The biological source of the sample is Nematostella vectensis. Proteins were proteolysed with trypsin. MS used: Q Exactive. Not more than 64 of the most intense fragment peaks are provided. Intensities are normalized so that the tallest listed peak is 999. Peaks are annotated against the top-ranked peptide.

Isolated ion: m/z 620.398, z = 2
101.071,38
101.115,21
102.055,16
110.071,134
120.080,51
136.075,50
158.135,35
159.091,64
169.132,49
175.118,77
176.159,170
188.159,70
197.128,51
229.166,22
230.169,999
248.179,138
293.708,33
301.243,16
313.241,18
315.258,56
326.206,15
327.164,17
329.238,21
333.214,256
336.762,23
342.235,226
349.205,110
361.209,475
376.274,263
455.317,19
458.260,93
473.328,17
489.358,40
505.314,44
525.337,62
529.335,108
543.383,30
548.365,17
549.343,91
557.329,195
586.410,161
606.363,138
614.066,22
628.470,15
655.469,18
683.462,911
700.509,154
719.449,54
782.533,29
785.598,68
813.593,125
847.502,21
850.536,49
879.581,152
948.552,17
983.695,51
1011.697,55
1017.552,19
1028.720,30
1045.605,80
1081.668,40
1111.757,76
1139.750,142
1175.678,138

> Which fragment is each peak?
230.169 = whole tag | 683.462 = y4 | 361.209 = b1 | 376.274 = y1 | 333.214 = a1 | 342.235 = y4(2+) | 557.329 = b3 | 586.410 = y3 | 879.581 = y6 | 529.335 = a3 | 458.260 = b2 | 197.128 = PV internal | 169.132 = PV-CO internal | 489.358 = y2 | 782.533 = y5

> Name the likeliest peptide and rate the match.
(tmt)-MPVPPLK(tmt)
How sure: 99%